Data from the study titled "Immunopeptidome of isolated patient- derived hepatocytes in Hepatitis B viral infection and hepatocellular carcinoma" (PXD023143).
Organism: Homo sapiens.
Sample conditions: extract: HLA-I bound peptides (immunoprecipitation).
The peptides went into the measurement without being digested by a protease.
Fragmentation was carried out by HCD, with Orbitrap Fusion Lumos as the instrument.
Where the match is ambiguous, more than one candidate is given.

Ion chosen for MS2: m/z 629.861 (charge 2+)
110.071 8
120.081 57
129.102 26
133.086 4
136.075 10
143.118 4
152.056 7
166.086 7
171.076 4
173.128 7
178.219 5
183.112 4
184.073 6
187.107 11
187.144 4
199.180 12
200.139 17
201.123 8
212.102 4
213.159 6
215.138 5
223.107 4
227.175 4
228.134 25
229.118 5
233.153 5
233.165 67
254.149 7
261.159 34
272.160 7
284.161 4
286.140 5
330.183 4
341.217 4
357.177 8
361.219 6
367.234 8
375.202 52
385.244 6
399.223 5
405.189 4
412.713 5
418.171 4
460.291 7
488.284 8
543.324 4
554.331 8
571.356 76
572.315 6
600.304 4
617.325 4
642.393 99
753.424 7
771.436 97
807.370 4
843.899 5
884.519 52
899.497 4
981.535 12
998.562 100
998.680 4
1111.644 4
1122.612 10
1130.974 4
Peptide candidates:
1. FLNLEAPISRV 99%
Chemical formula: C58H95N15O16; Calculated mass: 1257.7081 Da; Intensity explained: 76%; Bond coverage: 7 of 10; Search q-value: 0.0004; Protein match: 2-oxoisovalerate dehydrogenase subunit beta, mitochondrial (BCKDHB, P21953); Protein positions: 350-360
Matched peaks: [(120.081, "imm F"), (173.128, "internal IS-CO"), (183.112, "internal IS-H2O"), (200.139, "internal LN-CO"), (201.123, "internal IS"), (228.134, "internal LN"), (233.165, "a2"), (261.159, "b2"), (341.217, "internal LNL"), (357.177, "internal NLE"), (361.219, "y3"), (375.202, "b3"), (460.291, "a4"), (488.284, "b4"), (554.331, "y5-NH3"), (571.356, "y5"), (600.304, "b5-NH3"), (617.325, "b5"), (642.393, "y6"), (753.424, "y7-H2O"), (771.436, "y7"), (884.519, "y8"), (981.535, "y9-NH3"), (998.562, "y9"), (1111.644, "y10")]